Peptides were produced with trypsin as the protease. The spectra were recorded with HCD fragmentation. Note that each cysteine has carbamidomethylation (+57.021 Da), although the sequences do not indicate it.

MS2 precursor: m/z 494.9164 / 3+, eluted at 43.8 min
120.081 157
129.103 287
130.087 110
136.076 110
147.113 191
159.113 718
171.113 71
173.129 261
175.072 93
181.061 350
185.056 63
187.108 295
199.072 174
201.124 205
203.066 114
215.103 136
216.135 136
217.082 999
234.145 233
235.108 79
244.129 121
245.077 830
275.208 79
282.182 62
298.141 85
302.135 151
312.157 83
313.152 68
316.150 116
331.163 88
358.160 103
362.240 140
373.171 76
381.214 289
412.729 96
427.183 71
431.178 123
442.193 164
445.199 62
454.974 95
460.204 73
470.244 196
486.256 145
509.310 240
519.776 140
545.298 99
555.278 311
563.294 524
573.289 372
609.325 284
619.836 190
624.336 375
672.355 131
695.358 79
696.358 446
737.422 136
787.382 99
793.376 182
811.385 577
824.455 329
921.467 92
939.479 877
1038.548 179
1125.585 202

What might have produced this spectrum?
1) DEISVDSLDFSKK (very strong)

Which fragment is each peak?
m/z 120.08: Imm-F
m/z 129.10: y_1-H2O
m/z 130.09: y_1-NH3
m/z 147.11: y_1
m/z 159.11: int(SV-CO)
m/z 173.13: int(IS-CO)
m/z 175.07: int(DS-CO)
m/z 185.06: int(DS-H2O)
m/z 187.11: int(SV)
m/z 201.12: int(IS)
m/z 203.07: int(DS)
m/z 215.10: int(VD)
m/z 216.14: int(SK)
m/z 217.08: a_2
m/z 235.11: int(FS)
m/z 245.08: b_2
m/z 275.21: y_2
m/z 298.14: int(DSL-H2O)
m/z 302.14: int(SVD)
m/z 316.15: int(DSL)
m/z 358.16: b_3
m/z 362.24: y_3
m/z 412.73: y_7^2
m/z 427.18: b_4-H2O
m/z 431.18: int(DSLD)
m/z 470.24: y_8^2
m/z 509.31: y_4
m/z 519.78: y_9^2
m/z 563.29: y_10^2
m/z 619.84: y_11^2
m/z 624.34: y_5
m/z 737.42: y_6
m/z 824.46: y_7
m/z 921.47: y_8-H2O
m/z 939.48: y_8
m/z 1038.55: y_9
m/z 1125.59: y_10

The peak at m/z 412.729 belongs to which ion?
The peak at m/z 412.729 comes from y_7^2, that is, the last 7 residues (SLDFSKK), charge 2+.

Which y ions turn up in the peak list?
y1, y2, y3, y4, y5, y6, y7, y8, y9, y10 and y11.

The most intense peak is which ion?
The peak at m/z 217.082 is a_2: the first 2 residues (DE), charge 1+, minus CO.